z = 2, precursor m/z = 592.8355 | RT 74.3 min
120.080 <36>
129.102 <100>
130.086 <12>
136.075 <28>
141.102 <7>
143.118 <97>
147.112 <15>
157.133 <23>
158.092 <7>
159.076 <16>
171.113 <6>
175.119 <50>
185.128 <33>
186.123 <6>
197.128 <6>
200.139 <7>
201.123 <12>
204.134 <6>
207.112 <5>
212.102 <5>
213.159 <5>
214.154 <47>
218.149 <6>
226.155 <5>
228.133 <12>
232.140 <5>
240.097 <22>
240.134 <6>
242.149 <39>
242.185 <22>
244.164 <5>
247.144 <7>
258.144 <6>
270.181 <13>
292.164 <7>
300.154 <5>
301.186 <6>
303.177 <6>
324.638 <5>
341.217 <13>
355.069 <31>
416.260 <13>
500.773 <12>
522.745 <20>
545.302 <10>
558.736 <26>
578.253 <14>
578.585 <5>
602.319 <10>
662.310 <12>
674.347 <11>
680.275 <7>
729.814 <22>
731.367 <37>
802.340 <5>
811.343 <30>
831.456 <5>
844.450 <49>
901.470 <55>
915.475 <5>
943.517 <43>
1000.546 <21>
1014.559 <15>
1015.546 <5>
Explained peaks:
143.118	a1
158.092	y1-NH3
171.113	b1
175.119	y1
214.154	a2
228.133	int. AVG
242.149	b2
270.181	int. VGL
300.154	int. GLE
303.177	y2
341.217	b3
416.260	y3
545.302	y4
674.347	y5
844.450	y7
943.517	y8
1014.559	y9
Top hit: (cam)-LAVGLEELQR
Probability: 40%
Alternative assignments: LAVGLE(cam)ELQR, probability 20%; LAVGLEE(cam)LQR, probability 10%
Localization is not certain.
Neutral mass: 1183.656 Da

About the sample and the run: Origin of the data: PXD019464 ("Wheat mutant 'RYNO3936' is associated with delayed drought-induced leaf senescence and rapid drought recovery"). Organism: Triticum aestivum. Recorded for this sample: material: leaf. Digest: trypsin. The mass spectrometer used for acquisition was Orbitrap Fusion.